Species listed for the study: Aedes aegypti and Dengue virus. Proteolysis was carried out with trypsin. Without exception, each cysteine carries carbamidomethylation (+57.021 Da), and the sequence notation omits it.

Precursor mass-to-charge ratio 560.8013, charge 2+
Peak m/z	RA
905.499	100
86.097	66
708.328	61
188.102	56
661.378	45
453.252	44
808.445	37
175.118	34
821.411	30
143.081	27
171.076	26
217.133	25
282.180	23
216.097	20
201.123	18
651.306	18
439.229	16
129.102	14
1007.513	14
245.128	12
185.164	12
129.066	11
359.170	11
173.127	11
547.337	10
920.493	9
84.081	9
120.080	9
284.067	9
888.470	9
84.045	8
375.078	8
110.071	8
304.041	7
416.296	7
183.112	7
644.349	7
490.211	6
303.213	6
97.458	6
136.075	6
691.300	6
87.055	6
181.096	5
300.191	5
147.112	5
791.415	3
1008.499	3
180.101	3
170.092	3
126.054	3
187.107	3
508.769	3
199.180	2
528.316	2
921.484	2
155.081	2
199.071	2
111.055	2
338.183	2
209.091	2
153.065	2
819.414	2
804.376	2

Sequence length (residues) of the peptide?
9 residues long.

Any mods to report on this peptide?
No, there is none to report.

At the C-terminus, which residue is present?
R = arginine.

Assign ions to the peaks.
175.118 is y1 +R, 303.213 is y2 +K, 416.296 is y3 +L, 547.337 is y4 +M, 661.378 is y5 +N, 808.445 is y6 +F, 905.499 is y7 +P, 453.252 is y7++, 216.097 is b2 +NT, 644.349 is y5-NH3, 791.415 is y6-NH3, 888.470 is y7-NH3, 199.071 is b2-NH3, 87.055 is a1, 188.102 is a2, 217.133 is internal PF-CO, 245.128 is internal PF, 359.170 is internal PFN, 490.211 is internal PFNM, 84.081 is Imm-K-NH3, 86.097 is Imm-L/I, 120.080 is Imm-F

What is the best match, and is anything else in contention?
NTPFNMLKR (confidence 0.99)

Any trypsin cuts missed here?
The sequence shows 1: after K8.

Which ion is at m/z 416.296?
For m/z 416.296, the assignment is y3: the last 3 residues (LKR), charge 1+.